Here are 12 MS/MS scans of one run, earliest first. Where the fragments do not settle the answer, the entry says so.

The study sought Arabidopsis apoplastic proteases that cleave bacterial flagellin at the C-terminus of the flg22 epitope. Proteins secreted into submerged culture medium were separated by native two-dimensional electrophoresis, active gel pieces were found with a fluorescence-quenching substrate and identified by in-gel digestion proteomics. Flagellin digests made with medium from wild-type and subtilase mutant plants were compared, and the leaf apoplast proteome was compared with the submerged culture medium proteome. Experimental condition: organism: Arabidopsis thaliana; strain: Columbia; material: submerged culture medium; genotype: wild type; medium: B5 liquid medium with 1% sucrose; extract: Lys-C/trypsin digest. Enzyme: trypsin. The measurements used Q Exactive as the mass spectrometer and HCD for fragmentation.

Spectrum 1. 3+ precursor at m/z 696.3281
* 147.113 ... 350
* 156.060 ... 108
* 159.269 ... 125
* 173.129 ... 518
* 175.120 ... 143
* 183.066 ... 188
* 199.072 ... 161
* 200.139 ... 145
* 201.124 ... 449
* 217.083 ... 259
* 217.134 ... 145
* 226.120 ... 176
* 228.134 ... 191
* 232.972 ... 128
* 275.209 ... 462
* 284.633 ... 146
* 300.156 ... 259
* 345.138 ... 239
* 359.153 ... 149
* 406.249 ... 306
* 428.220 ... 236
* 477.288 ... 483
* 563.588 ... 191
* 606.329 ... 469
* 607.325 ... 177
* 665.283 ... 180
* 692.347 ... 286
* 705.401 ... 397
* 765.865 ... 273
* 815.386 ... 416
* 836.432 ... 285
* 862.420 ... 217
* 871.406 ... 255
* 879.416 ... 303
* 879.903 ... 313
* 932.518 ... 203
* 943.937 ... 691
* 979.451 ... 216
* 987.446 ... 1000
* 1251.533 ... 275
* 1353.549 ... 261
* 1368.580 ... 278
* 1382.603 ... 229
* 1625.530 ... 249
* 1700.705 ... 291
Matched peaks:
147.113 → y1+
173.129 → a2+
199.072 → int SE-H2O
201.124 → b2+
217.083 → int SE
275.209 → y2+
300.156 → int VEA
406.249 → y3+
477.288 → y4+
606.329 → y5+
705.401 → y6+
815.386 → y13++
836.432 → y7+
879.416 → y14++
943.937 → y15++
987.446 → y16++
1382.603 → b11+
Plausible peptides:
1. LSEQTERYDEMVEAMKK (0.99)
PTMs: none; Molecular formula: C87H143N23O32S2; Error: -4.1 ppm; Bonds covered: 11 of 16; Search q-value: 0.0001

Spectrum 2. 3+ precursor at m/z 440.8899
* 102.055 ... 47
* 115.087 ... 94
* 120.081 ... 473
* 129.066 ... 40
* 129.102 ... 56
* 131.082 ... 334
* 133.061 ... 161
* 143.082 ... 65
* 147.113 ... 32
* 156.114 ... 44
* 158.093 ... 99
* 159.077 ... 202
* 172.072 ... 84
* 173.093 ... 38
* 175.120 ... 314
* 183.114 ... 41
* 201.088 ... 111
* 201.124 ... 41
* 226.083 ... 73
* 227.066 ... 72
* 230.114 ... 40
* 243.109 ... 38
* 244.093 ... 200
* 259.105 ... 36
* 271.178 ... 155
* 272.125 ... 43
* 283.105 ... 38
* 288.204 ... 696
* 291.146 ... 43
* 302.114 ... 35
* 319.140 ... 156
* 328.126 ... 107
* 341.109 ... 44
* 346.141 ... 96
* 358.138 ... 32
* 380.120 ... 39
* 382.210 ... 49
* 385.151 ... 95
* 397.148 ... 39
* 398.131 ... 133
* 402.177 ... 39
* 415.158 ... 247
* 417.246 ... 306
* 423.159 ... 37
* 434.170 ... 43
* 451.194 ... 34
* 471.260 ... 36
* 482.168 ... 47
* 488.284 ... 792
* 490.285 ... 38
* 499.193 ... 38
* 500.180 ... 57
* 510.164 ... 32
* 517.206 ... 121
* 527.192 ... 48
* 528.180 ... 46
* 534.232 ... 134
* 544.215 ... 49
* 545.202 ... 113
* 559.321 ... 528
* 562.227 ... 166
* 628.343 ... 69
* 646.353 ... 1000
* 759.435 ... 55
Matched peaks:
102.055 → imm(E)
115.087 → int AA-CO
120.081 → imm(F)
131.082 → int SA-CO
143.082 → int AA
158.093 → y1-NH3+
159.077 → int SA
172.072 → int NG
173.093 → int AE-CO
175.120 → y1+
183.114 → int IS-H2O
201.088 → int AE
201.124 → int IS
226.083 → b2-H2O+
227.066 → b2-NH3+
230.114 → int SAA
243.109 → int QN
244.093 → b2+
271.178 → y2-NH3+
272.125 → int AAE
288.204 → y2+
319.140 → int NGF
341.109 → b3-NH3+
358.138 → b3+
397.148 → b4-H2O+
398.131 → b4-NH3+
415.158 → b4+
417.246 → y3+
471.260 → y4-NH3+
488.284 → y4+
534.232 → a5+
544.215 → b5-H2O+
545.202 → b5-NH3+
559.321 → y5+
562.227 → b5+
628.343 → y6-H2O+
646.353 → y6+
759.435 → y7+
Plausible peptides:
1. DQNGFISAAELR (0.99)
PTMs: none; Molecular formula: C56H89N17O20; Error: +0.7 ppm; Bonds covered: 10 of 11; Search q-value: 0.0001

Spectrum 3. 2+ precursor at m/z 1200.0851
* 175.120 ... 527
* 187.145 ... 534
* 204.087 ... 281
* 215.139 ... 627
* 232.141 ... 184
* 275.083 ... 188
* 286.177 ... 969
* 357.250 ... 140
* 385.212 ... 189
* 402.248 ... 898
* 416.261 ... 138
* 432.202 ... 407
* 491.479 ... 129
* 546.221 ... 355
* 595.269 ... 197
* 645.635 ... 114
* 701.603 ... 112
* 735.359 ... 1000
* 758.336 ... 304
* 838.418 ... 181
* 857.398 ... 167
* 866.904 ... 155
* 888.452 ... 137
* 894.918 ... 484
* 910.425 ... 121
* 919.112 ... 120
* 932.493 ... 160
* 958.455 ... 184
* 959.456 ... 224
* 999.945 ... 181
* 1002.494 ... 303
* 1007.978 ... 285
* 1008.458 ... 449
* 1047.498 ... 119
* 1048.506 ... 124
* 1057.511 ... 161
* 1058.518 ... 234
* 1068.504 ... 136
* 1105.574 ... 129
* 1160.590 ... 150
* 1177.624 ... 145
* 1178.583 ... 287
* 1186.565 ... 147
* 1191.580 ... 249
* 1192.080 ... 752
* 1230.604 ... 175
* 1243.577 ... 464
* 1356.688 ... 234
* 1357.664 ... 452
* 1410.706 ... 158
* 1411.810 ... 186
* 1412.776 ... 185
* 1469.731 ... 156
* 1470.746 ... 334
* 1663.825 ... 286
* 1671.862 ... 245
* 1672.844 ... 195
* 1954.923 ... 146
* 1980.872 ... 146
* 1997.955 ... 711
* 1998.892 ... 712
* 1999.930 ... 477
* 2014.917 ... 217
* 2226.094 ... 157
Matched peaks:
175.120 → y1+
187.145 → a2+
215.139 → b2+
286.177 → b3+
385.212 → y3-NH3+
402.248 → y3+
546.221 → int PEGFD
735.359 → y11++
857.398 → y13-H2O++
894.918 → y14++
959.456 → y15++
1007.978 → y16++
1047.498 → y8-NH3+
1048.506 → y17-H2O++
1057.511 → y17++
1160.590 → y9-NH3+
1177.624 → y9+
1191.580 → prec-NH3++
1469.731 → y11+
1980.872 → b17-NH3+
1997.955 → b17+
2014.917 → y16+
Plausible peptides:
1. TIAVPEGFDYELYNRNDINR (0.90)
PTMs: none; Molecular formula: C106H159N29O35; Error: +0.1 ppm; Bonds covered: 9 of 19; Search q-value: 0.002

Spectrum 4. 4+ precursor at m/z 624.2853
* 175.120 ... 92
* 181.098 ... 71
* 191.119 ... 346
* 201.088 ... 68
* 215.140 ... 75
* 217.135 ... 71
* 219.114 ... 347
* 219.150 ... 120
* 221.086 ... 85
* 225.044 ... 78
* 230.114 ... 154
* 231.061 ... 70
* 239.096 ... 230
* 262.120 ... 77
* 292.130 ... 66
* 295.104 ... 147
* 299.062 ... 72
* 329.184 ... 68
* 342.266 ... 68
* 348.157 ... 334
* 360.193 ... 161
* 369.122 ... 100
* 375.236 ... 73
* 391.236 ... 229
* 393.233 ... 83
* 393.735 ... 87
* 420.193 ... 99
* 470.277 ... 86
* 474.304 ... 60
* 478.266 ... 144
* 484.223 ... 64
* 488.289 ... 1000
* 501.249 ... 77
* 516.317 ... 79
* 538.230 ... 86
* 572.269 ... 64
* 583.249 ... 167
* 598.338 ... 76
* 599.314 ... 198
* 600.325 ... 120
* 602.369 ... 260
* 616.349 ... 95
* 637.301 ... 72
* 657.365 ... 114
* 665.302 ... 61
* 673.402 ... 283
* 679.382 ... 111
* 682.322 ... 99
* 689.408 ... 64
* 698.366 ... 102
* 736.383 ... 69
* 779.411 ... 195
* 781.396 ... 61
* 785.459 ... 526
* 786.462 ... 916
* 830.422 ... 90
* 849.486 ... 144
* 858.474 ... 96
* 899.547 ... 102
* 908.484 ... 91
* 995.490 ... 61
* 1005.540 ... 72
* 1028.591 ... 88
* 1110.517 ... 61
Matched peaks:
329.184 → int VTQ
391.236 → y3+
420.193 → int SFNA
470.277 → y4-H2O+
488.289 → y4+
583.249 → b5+
616.349 → y5+
665.302 → b6-NH3+
682.322 → b6+
779.411 → y6+
781.396 → b7+
995.490 → y8+
1110.517 → y9+
Plausible peptides:
1. YSFNAVVTQQDMDDTYQPPFK (0.90)
PTMs: none; Molecular formula: C112H160N26O37S; Error: -1.5 ppm; Bonds covered: 9 of 20; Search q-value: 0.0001

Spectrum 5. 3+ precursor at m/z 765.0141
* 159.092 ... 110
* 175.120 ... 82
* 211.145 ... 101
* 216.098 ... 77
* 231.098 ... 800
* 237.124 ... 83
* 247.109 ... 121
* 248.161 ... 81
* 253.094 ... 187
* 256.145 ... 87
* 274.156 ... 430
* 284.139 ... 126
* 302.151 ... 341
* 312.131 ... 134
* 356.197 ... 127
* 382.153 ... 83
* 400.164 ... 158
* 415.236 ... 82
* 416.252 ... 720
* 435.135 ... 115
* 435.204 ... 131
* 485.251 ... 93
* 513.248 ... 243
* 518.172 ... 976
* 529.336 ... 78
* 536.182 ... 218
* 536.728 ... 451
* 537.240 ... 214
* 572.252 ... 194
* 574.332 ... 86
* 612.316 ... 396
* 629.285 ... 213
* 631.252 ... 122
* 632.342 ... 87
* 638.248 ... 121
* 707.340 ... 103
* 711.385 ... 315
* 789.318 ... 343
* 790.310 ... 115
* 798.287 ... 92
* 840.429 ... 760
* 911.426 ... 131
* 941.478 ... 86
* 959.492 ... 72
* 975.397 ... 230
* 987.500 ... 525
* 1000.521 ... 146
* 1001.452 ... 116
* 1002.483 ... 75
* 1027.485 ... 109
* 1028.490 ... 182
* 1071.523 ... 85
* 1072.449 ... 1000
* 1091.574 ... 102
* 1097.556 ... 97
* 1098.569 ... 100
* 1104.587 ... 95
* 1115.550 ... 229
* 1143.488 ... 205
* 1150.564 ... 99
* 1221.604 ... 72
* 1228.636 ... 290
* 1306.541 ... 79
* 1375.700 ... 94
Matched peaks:
159.092 → imm(W)
253.094 → b2+
256.145 → int PW-CO
284.139 → int PW
356.197 → b6++
382.153 → b3-H2O+
400.164 → b3+
435.204 → y3+
485.251 → b8-H2O++
513.248 → b4+
536.728 → y8++
612.316 → b5+
629.285 → y5+
711.385 → b6+
789.318 → y6+
798.287 → int PWC(cam)GHC(cam)
840.429 → b7+
975.397 → y7+
987.500 → b8+
1072.449 → y8+
1143.488 → y9+
1150.564 → b9+
1221.604 → b10+
1306.541 → y10+
Plausible peptides:
1. HDFIVVEFYAPWC(cam)GHC(cam)QK (0.99)
PTMs: carbamidomethylation on C13 and carbamidomethylation on C16; Molecular formula: C106H145N27O27S2; Error: -1.7 ppm; Bonds covered: 13 of 17; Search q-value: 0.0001

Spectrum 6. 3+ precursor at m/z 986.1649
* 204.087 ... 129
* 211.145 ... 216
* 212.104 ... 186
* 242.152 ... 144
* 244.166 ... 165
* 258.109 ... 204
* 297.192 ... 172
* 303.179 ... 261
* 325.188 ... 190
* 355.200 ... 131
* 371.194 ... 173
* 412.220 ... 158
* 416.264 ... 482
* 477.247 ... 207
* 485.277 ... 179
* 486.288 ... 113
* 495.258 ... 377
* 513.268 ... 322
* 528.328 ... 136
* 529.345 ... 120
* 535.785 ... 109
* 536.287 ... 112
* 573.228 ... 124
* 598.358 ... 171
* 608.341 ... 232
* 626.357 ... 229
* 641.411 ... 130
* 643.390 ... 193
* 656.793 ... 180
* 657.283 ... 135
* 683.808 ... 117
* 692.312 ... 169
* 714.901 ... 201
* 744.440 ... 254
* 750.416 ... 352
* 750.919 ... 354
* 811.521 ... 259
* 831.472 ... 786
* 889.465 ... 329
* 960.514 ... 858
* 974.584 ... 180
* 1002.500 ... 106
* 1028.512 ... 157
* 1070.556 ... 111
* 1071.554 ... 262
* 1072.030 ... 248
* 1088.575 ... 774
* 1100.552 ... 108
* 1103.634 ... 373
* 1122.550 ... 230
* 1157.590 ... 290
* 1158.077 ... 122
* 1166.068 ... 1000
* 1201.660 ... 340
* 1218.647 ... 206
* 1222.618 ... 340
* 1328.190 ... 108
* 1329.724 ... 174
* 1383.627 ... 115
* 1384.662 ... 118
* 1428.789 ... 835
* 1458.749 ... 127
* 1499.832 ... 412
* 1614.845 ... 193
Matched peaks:
211.145 → int PL
212.104 → int GGP
244.166 → y2+
325.188 → int GGPL
355.200 → y3-NH3+
485.277 → a6+
495.258 → b6-H2O+
513.268 → b6+
528.328 → y4+
598.358 → a7+
608.341 → b7-H2O+
626.357 → b7+
641.411 → y5+
714.901 → y12++
750.416 → y13++
750.919 → y13++ iso1
811.521 → y7+
889.465 → y15++
974.584 → y8+
1028.512 → y17++
1072.030 → y18++
1103.634 → y9+
1122.550 → y19++
1166.068 → y20++
1218.647 → y10+
1222.618 → y21++
1428.789 → y12+
1499.832 → y13+
1614.845 → y14+
Plausible peptides:
1. TSGGPLISTSYDYDAPIDEYGLLRQPK (0.90)
PTMs: none; Molecular formula: C132H202N32O45; Error: +7.7 ppm; Bonds covered: 16 of 26; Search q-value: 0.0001

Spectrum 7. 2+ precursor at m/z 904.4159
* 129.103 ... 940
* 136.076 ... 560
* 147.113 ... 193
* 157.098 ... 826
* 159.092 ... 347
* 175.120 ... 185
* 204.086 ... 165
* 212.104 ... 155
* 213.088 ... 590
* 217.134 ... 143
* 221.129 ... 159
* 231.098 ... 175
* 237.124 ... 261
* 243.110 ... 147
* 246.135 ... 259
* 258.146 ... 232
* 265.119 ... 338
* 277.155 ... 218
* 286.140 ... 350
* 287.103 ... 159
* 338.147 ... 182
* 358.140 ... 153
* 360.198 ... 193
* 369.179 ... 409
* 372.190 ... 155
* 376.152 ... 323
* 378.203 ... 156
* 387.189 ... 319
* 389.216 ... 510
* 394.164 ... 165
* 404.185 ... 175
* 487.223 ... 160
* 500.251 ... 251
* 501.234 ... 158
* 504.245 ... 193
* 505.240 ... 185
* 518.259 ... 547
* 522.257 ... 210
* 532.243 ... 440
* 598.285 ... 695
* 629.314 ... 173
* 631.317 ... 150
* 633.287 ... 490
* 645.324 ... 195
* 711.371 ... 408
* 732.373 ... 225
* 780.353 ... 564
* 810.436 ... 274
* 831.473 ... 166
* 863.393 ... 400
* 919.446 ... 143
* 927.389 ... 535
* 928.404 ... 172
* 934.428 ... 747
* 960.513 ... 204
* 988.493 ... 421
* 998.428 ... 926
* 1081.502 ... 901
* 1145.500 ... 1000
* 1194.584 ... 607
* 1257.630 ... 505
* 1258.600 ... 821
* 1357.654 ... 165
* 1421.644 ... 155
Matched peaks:
129.103 → a2+
136.076 → imm(Y)
147.113 → y1+
157.098 → b2+
213.088 → int ET-H2O
231.098 → int ET
237.124 → int TY-CO
243.110 → int NQ
258.146 → a3+
265.119 → int TY
277.155 → int YL
286.140 → b3+
369.179 → b4-H2O+
372.190 → y3-NH3+
376.152 → int ETY-H2O
378.203 → int TYL
387.189 → b4+
389.216 → y3+
394.164 → int ETY
500.251 → y4-H2O+
501.234 → y4-NH3+
518.259 → y4+
532.243 → b5-H2O+
633.287 → y5+
645.324 → b6-H2O+
780.353 → y6+
863.393 → y7-CH4SO+
927.389 → y7+
934.428 → y8-CH4SO+
998.428 → y8+
1081.502 → y9-CH4SO+
1145.500 → y9+
1194.584 → y10-CH4SO+
1357.654 → y11-CH4SO+
1421.644 → y11+
Plausible peptides:
1. GVETYLFAM(ox)FDENQK (0.99)
PTMs: oxidation on M9; Molecular formula: C81H118N18O27S; Error: +2.1 ppm; Bonds covered: 11 of 14; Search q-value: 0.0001

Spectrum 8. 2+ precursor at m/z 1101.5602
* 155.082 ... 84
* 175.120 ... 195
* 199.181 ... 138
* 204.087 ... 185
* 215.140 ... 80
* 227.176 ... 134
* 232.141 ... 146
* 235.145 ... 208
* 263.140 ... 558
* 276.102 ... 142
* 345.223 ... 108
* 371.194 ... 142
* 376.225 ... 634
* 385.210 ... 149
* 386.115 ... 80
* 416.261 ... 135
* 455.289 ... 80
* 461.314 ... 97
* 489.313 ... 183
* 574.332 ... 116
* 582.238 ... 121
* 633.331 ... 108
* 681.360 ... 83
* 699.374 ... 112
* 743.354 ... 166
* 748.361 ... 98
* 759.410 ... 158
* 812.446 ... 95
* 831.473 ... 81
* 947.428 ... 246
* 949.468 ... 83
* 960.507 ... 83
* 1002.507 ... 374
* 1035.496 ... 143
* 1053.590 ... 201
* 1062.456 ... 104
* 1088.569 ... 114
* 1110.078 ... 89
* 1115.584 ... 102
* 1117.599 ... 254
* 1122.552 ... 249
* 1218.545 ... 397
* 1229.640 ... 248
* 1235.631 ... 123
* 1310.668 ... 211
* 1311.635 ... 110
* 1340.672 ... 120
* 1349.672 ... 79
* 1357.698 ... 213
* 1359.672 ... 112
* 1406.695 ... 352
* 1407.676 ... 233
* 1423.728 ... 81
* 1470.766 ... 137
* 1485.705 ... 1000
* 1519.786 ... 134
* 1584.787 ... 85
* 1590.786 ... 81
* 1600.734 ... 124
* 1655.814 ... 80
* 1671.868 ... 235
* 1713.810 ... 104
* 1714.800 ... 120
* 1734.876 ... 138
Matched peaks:
175.120 → y1+
235.145 → a2+
263.140 → b2+
376.225 → b3+
385.210 → int IGVD
455.289 → int LILD
461.314 → a4+
489.313 → b4+
743.354 → y14++
947.428 → y8+
1062.456 → y9+
1218.545 → y11+
1485.705 → y14+
1600.734 → y15+
1713.810 → y16+
1714.800 → y16+ iso1
Plausible peptides:
1. YVLILDPGIGVDSSYGTYNR (0.90)
PTMs: none; Molecular formula: C100H152N24O32; Error: +2.5 ppm; Bonds covered: 9 of 19; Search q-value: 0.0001

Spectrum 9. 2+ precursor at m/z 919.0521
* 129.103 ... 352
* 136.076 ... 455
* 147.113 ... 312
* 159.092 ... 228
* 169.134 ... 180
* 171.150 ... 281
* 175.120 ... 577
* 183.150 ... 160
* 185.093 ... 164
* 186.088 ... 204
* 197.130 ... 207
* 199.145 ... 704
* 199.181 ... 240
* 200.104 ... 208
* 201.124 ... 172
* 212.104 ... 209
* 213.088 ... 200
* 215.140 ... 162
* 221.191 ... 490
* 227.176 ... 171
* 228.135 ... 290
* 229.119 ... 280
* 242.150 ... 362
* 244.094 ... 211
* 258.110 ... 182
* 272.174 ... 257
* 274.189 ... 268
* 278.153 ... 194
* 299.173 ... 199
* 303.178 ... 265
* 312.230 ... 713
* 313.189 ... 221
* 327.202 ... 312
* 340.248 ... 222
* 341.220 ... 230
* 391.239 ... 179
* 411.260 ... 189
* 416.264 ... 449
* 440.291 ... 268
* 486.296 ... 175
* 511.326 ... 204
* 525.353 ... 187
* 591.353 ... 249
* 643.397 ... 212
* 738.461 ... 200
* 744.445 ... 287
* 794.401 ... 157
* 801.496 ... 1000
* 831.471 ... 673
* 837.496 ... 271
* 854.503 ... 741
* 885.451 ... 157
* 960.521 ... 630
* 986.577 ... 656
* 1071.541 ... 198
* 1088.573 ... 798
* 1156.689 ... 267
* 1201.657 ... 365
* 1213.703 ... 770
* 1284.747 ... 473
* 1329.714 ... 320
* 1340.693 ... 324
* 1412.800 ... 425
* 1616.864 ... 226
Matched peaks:
129.103 → y1-H2O+
147.113 → y1+
171.150 → a2+
186.088 → int AGG
199.145 → b2+
200.104 → int GAA
228.135 → int GGI
242.150 → int LGA
278.153 → y2+
299.173 → int IGQ
312.230 → b3+
313.189 → int LGAA
391.239 → y3+
411.260 → int PLSL
591.353 → y5+
738.461 → b9+
801.496 → y7+
986.577 → y9+
1156.689 → y11+
1213.703 → y12+
1284.747 → y13+
1412.800 → y15+
Plausible peptides:
1. VVILGAAGGIGQPLSLLMK (0.99)
PTMs: none; Molecular formula: C84H149N21O22S; Error: -0.6 ppm; Bonds covered: 13 of 18; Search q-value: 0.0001

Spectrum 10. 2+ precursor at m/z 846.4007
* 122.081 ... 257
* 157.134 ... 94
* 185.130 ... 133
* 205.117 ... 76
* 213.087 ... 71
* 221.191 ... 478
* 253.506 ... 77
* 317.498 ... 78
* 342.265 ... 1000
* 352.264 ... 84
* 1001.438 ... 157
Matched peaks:
157.134 → a2+
185.130 → b2+
1001.438 → y8+
Plausible peptides:
1. AIETYIFAMFDENK (0.60)

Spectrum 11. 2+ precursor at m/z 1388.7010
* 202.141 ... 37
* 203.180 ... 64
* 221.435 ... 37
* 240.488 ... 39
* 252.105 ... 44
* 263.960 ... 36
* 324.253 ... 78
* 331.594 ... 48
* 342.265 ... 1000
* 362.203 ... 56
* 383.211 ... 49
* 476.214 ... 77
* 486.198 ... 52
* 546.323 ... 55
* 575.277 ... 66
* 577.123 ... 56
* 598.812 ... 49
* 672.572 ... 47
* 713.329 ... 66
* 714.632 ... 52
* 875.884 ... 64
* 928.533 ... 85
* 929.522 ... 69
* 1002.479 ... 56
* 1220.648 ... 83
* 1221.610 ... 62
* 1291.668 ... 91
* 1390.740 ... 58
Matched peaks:
362.203 → y4+
383.211 → int PVW
476.214 → b5+
486.198 → int PSWD
546.323 → y6+
575.277 → b6+
713.329 → int PSWDNI
928.533 → y9+
1220.648 → y11+
1291.668 → y12+
1390.740 → y13+
Plausible peptides:
1. AFADAVPSWDNIVVAYEPVWAIGTGK (0.90)
PTMs: none; Molecular formula: C131H190N30O37; Error: -1.2 ppm; Bonds covered: 8 of 25; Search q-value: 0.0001

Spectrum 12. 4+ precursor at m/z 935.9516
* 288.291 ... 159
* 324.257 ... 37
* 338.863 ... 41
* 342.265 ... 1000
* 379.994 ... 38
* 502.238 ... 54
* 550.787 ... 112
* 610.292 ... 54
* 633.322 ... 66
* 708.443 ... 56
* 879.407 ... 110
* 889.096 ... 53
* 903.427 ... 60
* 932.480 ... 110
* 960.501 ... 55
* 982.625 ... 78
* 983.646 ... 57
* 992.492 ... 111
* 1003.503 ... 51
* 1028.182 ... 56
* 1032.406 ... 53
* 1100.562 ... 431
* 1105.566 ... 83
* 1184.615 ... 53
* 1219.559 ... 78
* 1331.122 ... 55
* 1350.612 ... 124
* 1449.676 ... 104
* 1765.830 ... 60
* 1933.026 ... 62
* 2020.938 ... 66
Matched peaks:
502.238 → int MEQL
550.787 → y10++
610.292 → b10++
633.322 → y5+
932.480 → y8+
1003.503 → y9+
1100.562 → y10+
1219.559 → b10+
1350.612 → b11+
1449.676 → b12+
Plausible peptides:
1. LAEQAERYEEMVQFMEQLVSGATPAGELTVEER (0.60)